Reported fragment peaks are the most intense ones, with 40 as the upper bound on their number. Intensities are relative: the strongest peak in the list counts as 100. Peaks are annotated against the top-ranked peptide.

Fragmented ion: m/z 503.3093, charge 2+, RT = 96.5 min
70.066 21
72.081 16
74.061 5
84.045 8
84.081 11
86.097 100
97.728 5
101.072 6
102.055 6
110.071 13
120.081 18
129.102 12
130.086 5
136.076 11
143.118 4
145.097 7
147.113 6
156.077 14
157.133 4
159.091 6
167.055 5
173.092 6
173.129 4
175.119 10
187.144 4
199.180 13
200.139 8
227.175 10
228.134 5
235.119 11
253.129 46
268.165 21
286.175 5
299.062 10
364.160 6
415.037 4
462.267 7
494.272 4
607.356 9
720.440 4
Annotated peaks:
* 72.081 = immonium V
* 74.061 = a1
* 86.097 = immonium L/I
* 136.076 = immonium Y
* 145.097 = a2
* 173.092 = b2
* 175.119 = y1
* 199.180 = II-28 internal
* 227.175 = II internal
* 268.165 = b3-18
* 286.175 = b3
* 607.356 = y5
* 720.440 = y6
Top candidate: TAIIGVIYR
Certainty: 98%
Mods: none; Elemental formula: C47H80N12O12; Calculated monoisotopic mass: 1004.6019 Da; Precursor mass error: +2.2 ppm; Protein's organism: Mus musculus; Measured neutral mass: 1004.604 Da

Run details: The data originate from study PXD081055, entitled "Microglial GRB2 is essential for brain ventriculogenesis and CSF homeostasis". The sample was sourced from Mus musculus. The sample: material: whole brain; genotype: microglia-specific Grb2 knockout (Cx3cr1-Cre Grb2 fl/fl); health: hydrocephalus. Enzyme: trypsin. The mass spectrometer used was Q Exactive Plus, with HCD as the fragmentation method.